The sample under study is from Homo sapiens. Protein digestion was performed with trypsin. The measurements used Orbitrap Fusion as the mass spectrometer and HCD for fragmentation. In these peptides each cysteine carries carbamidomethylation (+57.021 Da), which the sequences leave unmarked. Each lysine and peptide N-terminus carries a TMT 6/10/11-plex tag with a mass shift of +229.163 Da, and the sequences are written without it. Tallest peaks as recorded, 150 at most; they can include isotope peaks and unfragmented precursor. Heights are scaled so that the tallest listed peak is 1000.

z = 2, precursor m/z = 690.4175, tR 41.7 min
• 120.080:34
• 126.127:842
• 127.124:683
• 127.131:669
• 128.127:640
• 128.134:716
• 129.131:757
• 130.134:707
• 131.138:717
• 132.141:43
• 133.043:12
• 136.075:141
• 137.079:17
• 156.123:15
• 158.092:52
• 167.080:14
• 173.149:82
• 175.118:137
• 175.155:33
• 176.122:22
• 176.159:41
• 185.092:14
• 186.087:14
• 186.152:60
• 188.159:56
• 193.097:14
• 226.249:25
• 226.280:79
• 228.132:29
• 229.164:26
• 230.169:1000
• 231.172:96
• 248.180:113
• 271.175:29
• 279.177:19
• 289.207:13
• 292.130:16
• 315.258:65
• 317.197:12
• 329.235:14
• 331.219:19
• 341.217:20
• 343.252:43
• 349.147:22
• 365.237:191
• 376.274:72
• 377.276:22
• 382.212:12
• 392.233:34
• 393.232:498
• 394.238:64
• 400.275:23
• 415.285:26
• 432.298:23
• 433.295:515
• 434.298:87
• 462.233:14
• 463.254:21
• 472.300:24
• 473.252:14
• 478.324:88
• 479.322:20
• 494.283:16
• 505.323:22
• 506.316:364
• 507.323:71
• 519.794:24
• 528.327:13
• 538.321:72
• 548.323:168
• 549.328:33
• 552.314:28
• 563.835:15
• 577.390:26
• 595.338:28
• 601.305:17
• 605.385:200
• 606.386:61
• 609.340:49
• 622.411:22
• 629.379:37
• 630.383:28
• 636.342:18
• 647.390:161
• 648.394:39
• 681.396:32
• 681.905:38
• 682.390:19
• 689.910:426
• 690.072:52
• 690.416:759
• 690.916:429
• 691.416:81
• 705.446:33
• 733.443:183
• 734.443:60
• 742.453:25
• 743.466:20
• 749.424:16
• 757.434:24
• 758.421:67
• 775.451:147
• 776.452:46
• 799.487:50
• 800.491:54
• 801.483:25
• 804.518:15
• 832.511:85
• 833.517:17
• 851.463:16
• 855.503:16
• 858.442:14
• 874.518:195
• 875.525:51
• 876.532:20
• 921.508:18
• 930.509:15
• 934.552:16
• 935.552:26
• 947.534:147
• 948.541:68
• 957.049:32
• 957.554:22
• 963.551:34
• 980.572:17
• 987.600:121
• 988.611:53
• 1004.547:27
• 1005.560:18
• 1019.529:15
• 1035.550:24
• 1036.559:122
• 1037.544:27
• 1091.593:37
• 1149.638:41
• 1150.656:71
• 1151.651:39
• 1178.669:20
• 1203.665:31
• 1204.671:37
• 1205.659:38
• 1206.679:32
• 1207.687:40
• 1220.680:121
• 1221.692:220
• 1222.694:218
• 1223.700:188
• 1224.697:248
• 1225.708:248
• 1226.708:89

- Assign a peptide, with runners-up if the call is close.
  YIVQVDGK
Probability: 0.99

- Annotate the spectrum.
    230.169 intact tag
  126.127 tag reporter
  690.416 p²⁺
  129.131 tag reporter
  131.138 tag reporter
  128.134 tag reporter
  130.134 tag reporter
  127.124 tag reporter
  127.131 tag reporter
  128.127 tag reporter
  433.295 y2
  393.232 b1
  690.916 p²⁺ 13C
  506.316 b2
  605.385 b3
  874.518 y6
  365.237 a1
  733.443 b4
  548.323 y3
  647.390 y4
  947.534 b6
  775.451 y5
  136.075 imm(Y)
  987.600 y7
  231.172 intact tag 13C
  478.324 a2
  434.298 y2 13C
  832.511 b5
  691.416 p²⁺ 13C2
  376.274 y1
  507.323 b2 13C
  948.541 b6 13C
  758.421 y5-NH3
  394.238 b1 13C
  606.386 b3 13C
  734.443 b4 13C
  988.611 y7 13C
  875.525 y6 13C
  776.452 y5 13C
  132.141 tag reporter 13C
  648.394 y4 13C
  681.905 p-NH3²⁺
  629.379 y4-H2O
  705.446 a4
  549.328 y3 13C
  228.132 int(VQ)
  630.383 y4-H2O 13C
  415.285 y2-H2O
  577.390 a3
  757.434 y5-H2O
  377.276 y1 13C
  341.217 int(IVQ)
  876.532 y6 13C2
  833.517 b5 13C
  137.079 imm(Y) 13C
  930.509 b6-NH3
  804.518 a5

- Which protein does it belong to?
  Mitochondrial carrier homolog 1 (MTCH1, Q9NZJ7), residues 138 to 145.

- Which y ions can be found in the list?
  y1, y2, y3, y4, y5, y6 and y7.